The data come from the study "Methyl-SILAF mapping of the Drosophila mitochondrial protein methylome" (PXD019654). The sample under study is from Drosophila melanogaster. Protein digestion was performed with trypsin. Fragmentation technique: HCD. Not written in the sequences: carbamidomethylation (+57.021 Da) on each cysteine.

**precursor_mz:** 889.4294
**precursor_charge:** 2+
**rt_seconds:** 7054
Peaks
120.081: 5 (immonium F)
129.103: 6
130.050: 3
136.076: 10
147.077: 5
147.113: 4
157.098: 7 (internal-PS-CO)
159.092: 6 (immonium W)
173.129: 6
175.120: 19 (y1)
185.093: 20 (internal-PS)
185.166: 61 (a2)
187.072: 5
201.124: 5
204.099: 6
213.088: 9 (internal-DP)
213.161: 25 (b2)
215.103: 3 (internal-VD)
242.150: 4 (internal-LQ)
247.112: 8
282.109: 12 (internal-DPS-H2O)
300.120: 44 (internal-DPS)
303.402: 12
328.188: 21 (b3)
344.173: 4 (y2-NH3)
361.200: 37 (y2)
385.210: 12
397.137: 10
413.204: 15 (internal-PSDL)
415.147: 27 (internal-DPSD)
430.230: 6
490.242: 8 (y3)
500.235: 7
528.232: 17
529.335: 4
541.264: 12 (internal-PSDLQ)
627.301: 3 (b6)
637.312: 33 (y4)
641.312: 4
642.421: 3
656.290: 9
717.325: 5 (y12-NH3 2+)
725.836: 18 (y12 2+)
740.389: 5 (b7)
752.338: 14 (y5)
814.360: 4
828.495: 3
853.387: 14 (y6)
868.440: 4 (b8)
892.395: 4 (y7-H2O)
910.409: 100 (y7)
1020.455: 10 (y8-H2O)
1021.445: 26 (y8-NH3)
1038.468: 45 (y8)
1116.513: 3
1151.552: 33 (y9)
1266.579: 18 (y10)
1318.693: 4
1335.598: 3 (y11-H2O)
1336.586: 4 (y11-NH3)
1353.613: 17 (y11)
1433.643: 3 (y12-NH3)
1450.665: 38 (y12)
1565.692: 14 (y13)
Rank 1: LVDPSDLQGTDFEWR
Assignment confidence: 0.99
Molecular formula: C79H116N20O27
Theoretical neutral mass: 1776.8319 Da
Precursor mass error: +7.0 ppm
Precursor neutral mass: 1776.844 Da